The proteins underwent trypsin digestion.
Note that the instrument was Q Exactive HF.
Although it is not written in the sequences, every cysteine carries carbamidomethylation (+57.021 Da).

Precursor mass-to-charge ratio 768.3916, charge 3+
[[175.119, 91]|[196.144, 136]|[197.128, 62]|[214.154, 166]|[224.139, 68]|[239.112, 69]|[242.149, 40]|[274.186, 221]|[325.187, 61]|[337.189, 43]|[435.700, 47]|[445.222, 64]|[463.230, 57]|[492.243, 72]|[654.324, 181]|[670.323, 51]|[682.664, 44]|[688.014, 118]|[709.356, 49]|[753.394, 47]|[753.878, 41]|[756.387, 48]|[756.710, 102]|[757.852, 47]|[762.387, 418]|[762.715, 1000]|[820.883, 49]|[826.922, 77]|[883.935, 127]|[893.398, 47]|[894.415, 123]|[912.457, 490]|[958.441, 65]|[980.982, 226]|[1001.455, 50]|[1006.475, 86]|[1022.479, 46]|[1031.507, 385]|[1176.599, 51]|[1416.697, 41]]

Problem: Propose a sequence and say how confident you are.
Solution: QITHGNFINFLESENREVR (99%)

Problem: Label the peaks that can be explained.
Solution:
175.119 → y1
214.154 → a2
224.139 → b2-H2O
239.112 → int. TH
242.149 → b2
274.186 → y2
325.187 → b3-H2O
337.189 → y5²⁺
445.222 → y7²⁺
463.230 → b4-NH3
654.324 → y16³⁺
753.394 → y12²⁺
762.387 → prec-H2O³⁺
762.715 → prec-NH3³⁺
826.922 → y13²⁺
883.935 → y14²⁺
912.457 → y15²⁺
980.982 → y16²⁺
1001.455 → y8-NH3
1006.475 → b17-H2O²⁺
1031.507 → y17²⁺